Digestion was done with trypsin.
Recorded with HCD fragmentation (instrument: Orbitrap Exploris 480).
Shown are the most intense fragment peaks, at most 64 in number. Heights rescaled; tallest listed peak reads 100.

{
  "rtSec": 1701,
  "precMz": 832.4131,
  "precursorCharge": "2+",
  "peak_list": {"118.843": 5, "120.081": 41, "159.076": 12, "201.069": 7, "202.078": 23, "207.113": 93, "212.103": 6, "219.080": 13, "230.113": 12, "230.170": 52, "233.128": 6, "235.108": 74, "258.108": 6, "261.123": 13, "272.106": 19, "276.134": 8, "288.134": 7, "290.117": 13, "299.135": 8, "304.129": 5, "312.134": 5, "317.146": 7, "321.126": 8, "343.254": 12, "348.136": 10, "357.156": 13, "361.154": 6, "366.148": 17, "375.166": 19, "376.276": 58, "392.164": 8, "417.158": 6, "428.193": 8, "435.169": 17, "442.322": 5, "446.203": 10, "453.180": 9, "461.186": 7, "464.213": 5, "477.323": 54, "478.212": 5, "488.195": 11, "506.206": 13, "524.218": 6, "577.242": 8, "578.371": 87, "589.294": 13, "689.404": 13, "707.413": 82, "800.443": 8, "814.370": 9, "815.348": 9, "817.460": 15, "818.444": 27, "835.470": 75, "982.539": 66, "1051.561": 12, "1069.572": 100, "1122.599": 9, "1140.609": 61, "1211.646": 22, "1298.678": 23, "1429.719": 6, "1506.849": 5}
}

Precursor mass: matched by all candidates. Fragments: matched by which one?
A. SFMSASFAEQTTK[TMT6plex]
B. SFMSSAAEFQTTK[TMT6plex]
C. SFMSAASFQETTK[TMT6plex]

Answer: C
b and y ions matched in the spectrum: 12 for A, 10 for B and 15 for C.

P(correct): 0.99
Assignments:
- 120.081: immonium F
- 159.076: SA internal
- 201.069: MS-H2O internal
- 207.113: a2
- 212.103: SAA-H2O internal
- 219.080: MS internal
- 230.113: SAA internal
- 230.170: intact tag
- 235.108: b2
- 258.108: QE internal
- 272.106: MSA-H2O internal
- 276.134: FQ internal
- 290.117: MSA internal
- 317.146: SAAS internal
- 348.136: b3-H2O
- 361.154: MSAA internal
- 366.148: b3
- 376.276: y1
- 435.169: b4-H2O
- 453.180: b4
- 477.323: y2
- 506.206: b5-H2O
- 524.218: b5
- 577.242: b6-H2O
- 578.371: y3
- 689.404: y4-H2O
- 707.413: y4
- 817.460: y5-H2O
- 818.444: y5-NH3
- 835.470: y5
- 982.539: y6
- 1051.561: y7-H2O
- 1069.572: y7
- 1122.599: y8-H2O
- 1140.609: y8
- 1211.646: y9
- 1298.678: y10
- 1429.719: y11